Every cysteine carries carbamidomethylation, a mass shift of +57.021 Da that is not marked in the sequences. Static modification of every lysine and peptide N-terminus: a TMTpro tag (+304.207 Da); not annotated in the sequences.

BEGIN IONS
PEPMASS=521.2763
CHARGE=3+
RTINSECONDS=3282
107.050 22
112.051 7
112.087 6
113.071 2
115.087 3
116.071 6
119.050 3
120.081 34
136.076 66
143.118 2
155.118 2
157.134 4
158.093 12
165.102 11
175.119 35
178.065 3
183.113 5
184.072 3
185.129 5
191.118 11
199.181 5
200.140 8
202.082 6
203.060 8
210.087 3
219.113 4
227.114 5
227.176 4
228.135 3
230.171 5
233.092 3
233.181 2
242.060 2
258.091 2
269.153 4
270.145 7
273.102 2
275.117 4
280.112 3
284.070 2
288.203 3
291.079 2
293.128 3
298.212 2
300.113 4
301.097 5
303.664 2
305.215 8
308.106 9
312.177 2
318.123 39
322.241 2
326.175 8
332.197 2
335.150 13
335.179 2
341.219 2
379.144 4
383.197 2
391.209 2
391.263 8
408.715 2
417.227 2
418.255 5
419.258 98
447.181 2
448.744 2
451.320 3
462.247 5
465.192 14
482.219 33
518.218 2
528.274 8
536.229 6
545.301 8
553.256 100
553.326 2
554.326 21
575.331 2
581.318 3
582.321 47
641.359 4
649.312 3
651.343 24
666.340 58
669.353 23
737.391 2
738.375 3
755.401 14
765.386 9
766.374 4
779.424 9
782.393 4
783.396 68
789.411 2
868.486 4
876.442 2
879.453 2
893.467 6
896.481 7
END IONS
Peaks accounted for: 175.119 is y1 | 335.150 is y2 | 482.219 is y3 | 553.256 is y4 | 666.340 is y5 | 779.424 is y6 | 893.467 is y7 | 419.258 is b1 | 582.321 is b2 | 669.353 is b3 | 783.396 is b4 | 896.481 is b5 | 158.093 is y1-NH3 | 318.123 is y2-NH3 | 465.192 is y3-NH3 | 536.229 is y4-NH3 | 649.312 is y5-NH3 | 876.442 is y7-NH3 | 651.343 is b3-H2O | 765.386 is b4-H2O | 766.374 is b4-NH3 | 879.453 is b5-NH3 | 391.263 is a1 | 554.326 is a2 | 641.359 is a3 | 755.401 is a4 | 868.486 is a5 | 157.134 is int LA-CO | 184.072 is int SN-H2O | 185.129 is int LA | 191.118 is int AF-CO | 199.181 is int LL-CO | 200.140 is int NL-CO | 202.082 is int SN | 219.113 is int AF | 227.176 is int LL | 228.135 is int NL | 280.112 is int FC-CO | 298.212 is int LLA | 308.106 is int FC | 332.197 is int LAF | 341.219 is int NLL | 379.144 is int AFC | 112.087 is immonium R-NH3 | 120.081 is immonium F | 136.076 is immonium Y | 305.215 is whole tag
Proposed peptide: NYSNLLAFCR (confidence 99%)
Modifications: only the fixed ones
Chemical formula: C63[13C]7H109N17[15N]2O19S
Calculated mass: 1560.8043 Da
Precursor error: +1.7 ppm
Matched intensity: 81%
Backbone bonds with an ion: 9 of 9
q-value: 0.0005
Protein: Metaxin-2 (MTX2, O75431)
Organism: Homo sapiens
Precursor neutral mass: 1560.807 Da

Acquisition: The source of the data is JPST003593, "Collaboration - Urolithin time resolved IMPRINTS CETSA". The material is from Homo sapiens. Sample details: strain: HEK293; material: cells; fraction: 18. Protein cleavage by trypsin. Mass spectrometer: Q Exactive. Fragmentation method: HCD.